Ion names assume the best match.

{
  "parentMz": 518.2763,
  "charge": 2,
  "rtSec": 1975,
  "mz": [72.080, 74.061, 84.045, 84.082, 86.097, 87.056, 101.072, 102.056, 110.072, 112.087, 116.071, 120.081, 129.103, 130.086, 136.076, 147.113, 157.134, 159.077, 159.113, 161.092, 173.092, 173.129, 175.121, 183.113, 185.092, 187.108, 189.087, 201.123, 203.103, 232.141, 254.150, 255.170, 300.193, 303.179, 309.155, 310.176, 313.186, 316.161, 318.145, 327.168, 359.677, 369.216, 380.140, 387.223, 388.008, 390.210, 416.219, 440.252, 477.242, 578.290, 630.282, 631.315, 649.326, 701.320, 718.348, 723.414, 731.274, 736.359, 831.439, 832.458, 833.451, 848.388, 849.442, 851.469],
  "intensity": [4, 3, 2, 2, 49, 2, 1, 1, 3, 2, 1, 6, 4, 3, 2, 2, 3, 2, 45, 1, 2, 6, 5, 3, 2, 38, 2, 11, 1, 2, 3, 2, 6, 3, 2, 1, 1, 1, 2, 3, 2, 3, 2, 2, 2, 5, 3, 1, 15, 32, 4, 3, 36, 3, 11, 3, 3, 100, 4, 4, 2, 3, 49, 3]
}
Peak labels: immonium V = 72.080, immonium T = 74.061, immonium L/I = 86.097, immonium R-NH3 = 112.087, int. SA = 159.077, a2 = 159.113, int. TS-CO = 161.092, int. AT = 173.092, int. IS-CO = 173.129, y1 = 175.121, int. IS-H2O = 183.113, b2 = 187.108, int. TS = 189.087, int. IS = 201.123, y2 = 232.141, b3 = 300.193, y3 = 303.179, y7-H2O^2 = 316.161, y8-H2O^2 = 359.677, b4-H2O = 369.216, b4 = 387.223, y4 = 390.210, y9-H2O^2 = 416.219, b5-H2O = 440.252, y5 = 477.242, y6 = 578.290, y7-H2O = 631.315, y7 = 649.326, y8-H2O = 718.348, y8 = 736.359, y9-H2O = 831.439, y9 = 849.442
Peptide candidates:
1) SVISATSSAGR [very strong]
Mass error: +2.3 ppm
Matched intensity: 86%
Cleavages seen: 9 of 10
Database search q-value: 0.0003
From protein: AP-5 complex subunit zeta-1 (AP5Z1, O43299)
Position in protein: 275-285
Organism: Homo sapiens
Order taken from the database: S1-V2

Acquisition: Organism: Homo sapiens. Experimental condition: extract: MHC class I immunoprecipitated peptides. Digestion: none; peptides measured without protease treatment. Which instrument? orbitrap.